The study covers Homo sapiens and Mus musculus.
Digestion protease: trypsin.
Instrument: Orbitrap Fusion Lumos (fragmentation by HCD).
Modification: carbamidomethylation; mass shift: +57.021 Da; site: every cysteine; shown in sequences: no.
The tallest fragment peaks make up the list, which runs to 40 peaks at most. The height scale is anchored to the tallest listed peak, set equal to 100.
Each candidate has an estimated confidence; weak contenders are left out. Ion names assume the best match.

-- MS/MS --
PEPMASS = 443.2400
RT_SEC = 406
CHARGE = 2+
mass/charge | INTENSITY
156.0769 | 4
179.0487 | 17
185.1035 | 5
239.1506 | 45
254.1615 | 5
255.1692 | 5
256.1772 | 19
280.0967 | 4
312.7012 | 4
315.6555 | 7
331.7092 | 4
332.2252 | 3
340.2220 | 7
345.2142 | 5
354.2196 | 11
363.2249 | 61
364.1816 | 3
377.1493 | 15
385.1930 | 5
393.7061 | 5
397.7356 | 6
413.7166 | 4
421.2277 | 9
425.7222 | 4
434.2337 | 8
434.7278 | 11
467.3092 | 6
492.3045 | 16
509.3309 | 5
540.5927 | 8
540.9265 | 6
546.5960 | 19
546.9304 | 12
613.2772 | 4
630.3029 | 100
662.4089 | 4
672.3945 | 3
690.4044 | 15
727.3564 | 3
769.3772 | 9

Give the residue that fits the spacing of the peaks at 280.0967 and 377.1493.
With a residue mass of 97.0528, proline (P) matches the gap of 97.0526.

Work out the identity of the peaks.
y1 +C at 179.0487, y2 +T at 280.0967, y3 +P at 377.1493, y5 +PR at 630.3029, y5²⁺ at 315.6555, y6²⁺ +R at 393.7061, b2 +VR at 256.1772, b4 +PR at 509.3309, b4²⁺ at 255.1692, b6²⁺ +PT at 354.2196, y5-NH3 at 613.2772, y6-NH3 at 769.3772, y6-NH3²⁺ at 385.1930, b2-NH3 at 239.1506, b4-NH3 at 492.3045, b6-NH3 at 690.4044, b6-H2O²⁺ at 345.2142, p-H2O²⁺ at 434.2337, p-NH3²⁺ at 434.7278, int. RP at 254.1615

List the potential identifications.
- VRPRPTC, 0.98

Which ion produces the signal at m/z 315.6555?
m/z 315.6555 is identified as y5²⁺, representing the last 5 residues (PRPTC), charge 2+.